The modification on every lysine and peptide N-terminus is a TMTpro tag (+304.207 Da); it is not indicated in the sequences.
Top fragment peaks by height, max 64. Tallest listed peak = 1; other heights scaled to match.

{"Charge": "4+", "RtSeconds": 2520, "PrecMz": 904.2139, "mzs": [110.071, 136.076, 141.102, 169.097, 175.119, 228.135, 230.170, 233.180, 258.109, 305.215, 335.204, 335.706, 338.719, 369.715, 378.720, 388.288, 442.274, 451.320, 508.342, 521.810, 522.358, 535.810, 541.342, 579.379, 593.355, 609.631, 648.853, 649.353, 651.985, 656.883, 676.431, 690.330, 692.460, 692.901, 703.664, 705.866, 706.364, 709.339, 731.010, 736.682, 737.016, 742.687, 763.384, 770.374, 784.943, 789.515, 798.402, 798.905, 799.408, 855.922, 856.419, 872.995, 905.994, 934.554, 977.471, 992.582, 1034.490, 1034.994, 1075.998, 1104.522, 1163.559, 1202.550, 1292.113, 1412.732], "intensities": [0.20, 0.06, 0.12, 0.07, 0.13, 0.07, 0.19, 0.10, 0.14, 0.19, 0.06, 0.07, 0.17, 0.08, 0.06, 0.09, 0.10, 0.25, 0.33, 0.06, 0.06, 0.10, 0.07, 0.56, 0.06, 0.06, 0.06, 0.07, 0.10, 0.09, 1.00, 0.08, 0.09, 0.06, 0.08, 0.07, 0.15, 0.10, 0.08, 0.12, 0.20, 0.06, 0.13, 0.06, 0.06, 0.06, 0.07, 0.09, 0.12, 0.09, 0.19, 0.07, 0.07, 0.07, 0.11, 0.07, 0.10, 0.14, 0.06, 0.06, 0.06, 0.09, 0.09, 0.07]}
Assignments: y1 451.320, y2 508.342, y3 579.379, y4 676.431, y4++ 338.719, y5 789.515, b11++ 705.866, b13++ 798.402, b14++ 855.922, immonium H 110.071, cleaved tag 305.215, b13++ 13C 798.905, b13++ 13C2 799.408
Peptide: GRGGPPGQFHDNAN[Deamidated]GGQNGTVQEIMIPAGK (less likely) or GRGGPPGQFHDN[Deamidated]ANGGQNGTVQEIMIPAGK (less likely) or GRGGPPGQ[Deamidated]FHDNANGGQNGTVQEIMIPAGK (less likely)
Precursor neutral mass: 3612.826 Da

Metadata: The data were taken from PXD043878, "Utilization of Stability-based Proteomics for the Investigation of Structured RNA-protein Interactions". The material is from Homo sapiens. The sample: strain: LNCaP; material: nuclear lysate. Digestion was done with trypsin. The spectra come from Orbitrap Exploris 480, and fragmentation was by HCD.